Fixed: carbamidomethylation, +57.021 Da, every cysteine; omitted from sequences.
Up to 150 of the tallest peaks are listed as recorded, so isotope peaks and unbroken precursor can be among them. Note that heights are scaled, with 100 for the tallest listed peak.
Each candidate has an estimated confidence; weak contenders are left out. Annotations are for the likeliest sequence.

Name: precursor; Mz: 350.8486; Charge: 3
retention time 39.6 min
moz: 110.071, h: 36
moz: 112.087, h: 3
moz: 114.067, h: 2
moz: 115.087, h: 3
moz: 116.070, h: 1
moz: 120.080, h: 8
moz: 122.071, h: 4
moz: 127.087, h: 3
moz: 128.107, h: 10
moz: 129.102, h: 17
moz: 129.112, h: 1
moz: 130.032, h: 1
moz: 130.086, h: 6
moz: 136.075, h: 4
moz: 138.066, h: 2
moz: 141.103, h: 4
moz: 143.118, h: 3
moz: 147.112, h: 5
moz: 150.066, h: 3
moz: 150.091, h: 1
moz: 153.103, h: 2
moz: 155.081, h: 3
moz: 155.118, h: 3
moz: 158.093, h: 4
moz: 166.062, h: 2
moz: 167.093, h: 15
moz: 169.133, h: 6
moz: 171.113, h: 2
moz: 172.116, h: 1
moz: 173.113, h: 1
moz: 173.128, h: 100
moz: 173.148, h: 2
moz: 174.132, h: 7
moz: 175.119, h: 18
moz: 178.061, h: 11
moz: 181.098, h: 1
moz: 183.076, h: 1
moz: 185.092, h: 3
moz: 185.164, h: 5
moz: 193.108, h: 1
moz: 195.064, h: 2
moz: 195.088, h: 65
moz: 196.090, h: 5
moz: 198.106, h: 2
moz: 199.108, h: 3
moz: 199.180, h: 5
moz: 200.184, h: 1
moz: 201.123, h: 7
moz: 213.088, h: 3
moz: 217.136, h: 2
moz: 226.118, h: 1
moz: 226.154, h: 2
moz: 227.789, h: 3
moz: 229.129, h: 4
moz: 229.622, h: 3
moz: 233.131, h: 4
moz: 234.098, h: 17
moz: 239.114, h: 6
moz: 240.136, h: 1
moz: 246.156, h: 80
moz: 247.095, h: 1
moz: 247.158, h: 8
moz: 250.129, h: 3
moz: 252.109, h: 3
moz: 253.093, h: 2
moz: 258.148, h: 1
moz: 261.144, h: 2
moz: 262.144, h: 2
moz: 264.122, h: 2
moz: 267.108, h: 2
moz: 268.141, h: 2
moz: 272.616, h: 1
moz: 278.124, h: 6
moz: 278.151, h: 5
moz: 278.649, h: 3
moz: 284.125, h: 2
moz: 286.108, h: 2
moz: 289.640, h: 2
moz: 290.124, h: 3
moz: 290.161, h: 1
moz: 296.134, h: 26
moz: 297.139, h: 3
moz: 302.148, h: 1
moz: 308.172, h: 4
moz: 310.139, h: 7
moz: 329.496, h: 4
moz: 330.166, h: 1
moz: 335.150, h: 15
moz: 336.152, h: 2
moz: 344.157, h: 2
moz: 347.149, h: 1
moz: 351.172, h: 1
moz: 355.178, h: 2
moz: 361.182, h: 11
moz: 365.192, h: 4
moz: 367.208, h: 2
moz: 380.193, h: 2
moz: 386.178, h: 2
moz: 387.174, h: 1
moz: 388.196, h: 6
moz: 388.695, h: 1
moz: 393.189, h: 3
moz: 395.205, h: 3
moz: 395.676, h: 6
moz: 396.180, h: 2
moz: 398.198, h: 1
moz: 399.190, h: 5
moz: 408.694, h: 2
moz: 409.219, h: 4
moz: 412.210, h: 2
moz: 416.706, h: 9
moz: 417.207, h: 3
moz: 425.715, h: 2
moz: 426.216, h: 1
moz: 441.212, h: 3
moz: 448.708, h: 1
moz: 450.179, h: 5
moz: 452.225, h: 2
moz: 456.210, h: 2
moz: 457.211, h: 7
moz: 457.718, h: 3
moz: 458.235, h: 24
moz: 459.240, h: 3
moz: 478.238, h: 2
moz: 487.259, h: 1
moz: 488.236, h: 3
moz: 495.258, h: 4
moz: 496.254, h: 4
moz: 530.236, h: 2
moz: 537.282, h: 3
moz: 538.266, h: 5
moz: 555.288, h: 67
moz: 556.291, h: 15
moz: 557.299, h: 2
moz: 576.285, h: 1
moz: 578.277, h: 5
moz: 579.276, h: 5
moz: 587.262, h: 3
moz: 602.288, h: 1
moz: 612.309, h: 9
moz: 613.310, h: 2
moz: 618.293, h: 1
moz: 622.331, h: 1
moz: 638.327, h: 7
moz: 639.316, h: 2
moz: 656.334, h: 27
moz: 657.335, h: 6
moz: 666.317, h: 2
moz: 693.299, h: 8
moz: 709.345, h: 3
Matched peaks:
173.128 → a2
246.156 → y2
555.288 → y5
195.088 → int. GH
110.071 → imm H
656.334 → y6
296.134 → int. GHT
458.235 → y4
175.119 → y1
167.093 → int. GH-CO
556.291 → y5 13C
361.182 → y3
416.706 → y8-H2O^2
247.158 → y2 13C
174.132 → a2 13C
310.139 → int. PPD
638.327 → y6-H2O
201.123 → b2
657.335 → y6 13C
278.124 → int. GHT-H2O
239.114 → int. HT
388.196 → y7-H2O^2
196.090 → int. GH 13C
278.151 → y5^2
538.266 → y5-NH3
496.254 → b5
308.172 → int. IGH
158.093 → y1-NH3
229.129 → y2-NH3
409.219 → int. IGHT
213.088 → int. PD
297.139 → int. GHT 13C
459.240 → y4 13C
537.282 → y5-H2O
441.212 → y4-NH3
112.087 → imm R-NH3
229.622 → y4^2
143.118 → int. IG-CO
395.205 → b4
185.092 → int. PD-CO
417.207 → y8-H2O^2 13C
199.108 → int. TP
393.189 → int. GHTP
367.208 → a4
344.157 → y3-NH3
171.113 → int. IG
284.125 → int. PDA
425.715 → y8^2
198.106 → b4^2
557.299 → y5 13C2
478.238 → b5-H2O
639.316 → y6-NH3
388.695 → y7-H2O^2 13C
426.216 → y8^2 13C
129.112 → imm R
240.136 → b3-H2O
258.148 → b3
181.098 → y3^2
Candidate sequences:
1. SIGHTPPDAR	99%
Modifications: none
Formula: C44H71N15O15
Theoretical neutral mass: 1049.5254 Da
Precursor error: -1.4 ppm
Intensity explained: 68%
Bonds covered: 8 of 9
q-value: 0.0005
Protein match: NAD(P)H dehydrogenase [quinone] 1 (Nqo1, Q64669)
Termini: one end was not made by the enzyme
Order not fixed by the main ion series: S1-I2

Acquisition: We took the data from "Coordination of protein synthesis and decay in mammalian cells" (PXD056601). Organism(s): Mus musculus. enzyme=trypsin. Peptides were fragmented with HCD and the spectra were recorded on Orbitrap Exploris 480.